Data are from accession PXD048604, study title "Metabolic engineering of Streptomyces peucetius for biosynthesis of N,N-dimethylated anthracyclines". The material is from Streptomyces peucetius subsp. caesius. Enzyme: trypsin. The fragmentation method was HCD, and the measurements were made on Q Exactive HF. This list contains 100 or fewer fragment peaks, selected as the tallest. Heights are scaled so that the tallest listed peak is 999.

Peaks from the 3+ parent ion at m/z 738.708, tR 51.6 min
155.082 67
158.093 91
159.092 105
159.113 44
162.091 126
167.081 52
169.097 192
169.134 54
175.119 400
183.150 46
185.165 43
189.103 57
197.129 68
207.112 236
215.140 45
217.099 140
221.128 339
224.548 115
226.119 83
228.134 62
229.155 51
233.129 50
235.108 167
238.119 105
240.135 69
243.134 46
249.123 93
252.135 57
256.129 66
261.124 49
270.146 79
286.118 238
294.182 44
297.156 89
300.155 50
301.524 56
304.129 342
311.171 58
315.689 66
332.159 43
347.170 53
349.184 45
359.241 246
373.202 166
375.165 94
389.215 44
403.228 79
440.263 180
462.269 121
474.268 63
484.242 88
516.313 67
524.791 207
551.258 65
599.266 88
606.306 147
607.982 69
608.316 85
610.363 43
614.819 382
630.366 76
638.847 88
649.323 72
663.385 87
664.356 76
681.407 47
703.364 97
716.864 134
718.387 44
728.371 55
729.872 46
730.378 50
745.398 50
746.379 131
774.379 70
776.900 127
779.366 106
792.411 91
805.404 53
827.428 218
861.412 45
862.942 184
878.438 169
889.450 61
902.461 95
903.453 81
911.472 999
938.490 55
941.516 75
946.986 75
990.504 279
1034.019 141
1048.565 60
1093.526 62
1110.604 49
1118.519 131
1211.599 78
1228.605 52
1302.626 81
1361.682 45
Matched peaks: 175.119: y1+ +R | 349.184: y3+ +SS | 462.269: y4+ +I | 474.268: y8++ | 1048.565: y9+ +T | 524.791: y9++ | 638.847: y11++ +LD | 703.364: y12++ +E | 776.900: y13++ +F | 827.428: y14++ +T | 862.942: y15++ +A | 911.472: y16++ +P | 946.986: y17++ +A | 990.504: y18++ +S | 1034.019: y19++ +S | 235.108: b2+ +FS | 158.093: y1-NH3+ | 332.159: y3-NH3+ | 902.461: y16-H2O++ | 217.099: b2-H2O+ | 304.129: b3-H2O+ | 375.165: b4-H2O+ | 207.112: a2+ | 238.119: internal SAP-H2O | 240.135: internal APA | 252.135: internal PAT-H2O | 256.129: internal SAP | 270.146: internal PAT
Top candidate: FSSAPATFELDTSRLEISSR
Conf.: 99%
Formula: C96H152N26O34 | Theoretical neutral mass: 2213.0964 Da | Share of listed intensity explained: 42% | Bonds covered: 14 of 19 | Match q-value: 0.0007 | Measured neutral mass: 2213.102 Da | Order not fixed by the main ion series: L10-D11, S13-E16